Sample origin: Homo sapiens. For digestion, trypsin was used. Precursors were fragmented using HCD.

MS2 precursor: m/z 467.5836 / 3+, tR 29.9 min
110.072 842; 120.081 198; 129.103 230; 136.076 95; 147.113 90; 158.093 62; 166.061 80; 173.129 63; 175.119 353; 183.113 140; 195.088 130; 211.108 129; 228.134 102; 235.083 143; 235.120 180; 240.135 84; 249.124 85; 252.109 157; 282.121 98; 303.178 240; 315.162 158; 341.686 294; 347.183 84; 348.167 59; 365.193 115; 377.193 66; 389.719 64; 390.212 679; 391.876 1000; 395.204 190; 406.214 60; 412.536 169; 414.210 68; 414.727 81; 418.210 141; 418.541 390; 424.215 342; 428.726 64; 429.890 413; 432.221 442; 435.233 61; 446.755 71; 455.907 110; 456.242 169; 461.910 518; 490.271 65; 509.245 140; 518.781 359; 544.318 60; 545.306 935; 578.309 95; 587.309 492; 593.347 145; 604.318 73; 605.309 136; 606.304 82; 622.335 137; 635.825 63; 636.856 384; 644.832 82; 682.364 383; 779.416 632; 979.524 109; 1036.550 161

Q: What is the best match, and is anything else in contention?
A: INHGSLPHLQ[Deamidated]QR
Probability correct: 95%
Runners-up: INHGSLPHLQQ[Deamidated]R, probability 5%

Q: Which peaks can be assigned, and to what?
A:
mz,ion
175.119,y1
303.178,y2
432.221,y3
545.306,y4
682.364,y5
341.686,y5++
779.416,y6
390.212,y6++
446.755,y7++
979.524,y8
490.271,y8++
1036.550,y9
518.781,y9++
587.309,y10++
391.876,y10+++
429.890,y11+++
228.134,b2
365.193,b3
509.245,b5
622.335,b6
428.726,b8++
158.093,y1-NH3
414.210,y3-H2O
578.309,y10-H2O++
635.825,y11-NH3++
211.108,b2-NH3
347.183,b3-H2O
348.167,b3-NH3
604.318,b6-H2O
605.309,b6-NH3
461.910,precursor-NH3+++
195.088,HG internal
235.120,PH internal
252.109,NH internal
282.121,HGS internal
395.204,HGSL internal
435.233,SLPH internal
110.072,imm H